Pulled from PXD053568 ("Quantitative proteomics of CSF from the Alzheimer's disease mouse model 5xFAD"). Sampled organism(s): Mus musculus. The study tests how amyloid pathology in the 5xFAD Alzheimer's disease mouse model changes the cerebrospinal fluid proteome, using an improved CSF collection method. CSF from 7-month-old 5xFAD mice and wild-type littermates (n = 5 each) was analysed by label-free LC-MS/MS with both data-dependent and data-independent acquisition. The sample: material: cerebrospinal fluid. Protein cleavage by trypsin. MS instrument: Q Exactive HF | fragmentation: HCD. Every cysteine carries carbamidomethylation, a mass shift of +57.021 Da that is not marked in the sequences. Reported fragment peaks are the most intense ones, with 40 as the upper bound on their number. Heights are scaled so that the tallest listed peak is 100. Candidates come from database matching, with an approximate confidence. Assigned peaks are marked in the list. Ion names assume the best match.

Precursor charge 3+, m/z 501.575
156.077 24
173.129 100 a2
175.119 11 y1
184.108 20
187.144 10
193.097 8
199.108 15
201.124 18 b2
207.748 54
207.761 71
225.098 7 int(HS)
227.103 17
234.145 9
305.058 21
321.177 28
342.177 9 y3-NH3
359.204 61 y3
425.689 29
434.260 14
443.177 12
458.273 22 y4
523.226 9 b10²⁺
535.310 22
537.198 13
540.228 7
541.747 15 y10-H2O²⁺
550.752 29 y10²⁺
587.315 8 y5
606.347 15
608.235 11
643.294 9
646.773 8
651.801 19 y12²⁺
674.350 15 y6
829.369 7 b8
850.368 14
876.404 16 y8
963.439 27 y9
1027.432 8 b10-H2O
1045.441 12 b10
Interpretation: TVTTHSSDSEVPSR (prob. 0.99)
Modified residues: none | Chemical formula: C60H99N19O26 | Calculated monoisotopic mass: 1501.7009 Da | Backbone bonds with an ion: 9 of 13 | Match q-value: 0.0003 | From protein: Clusterin (Clu, Q06890) | Peptide ends: one end was not made by the enzyme | Stretches of unproven order: T1-V2, S7-D8, P12-S13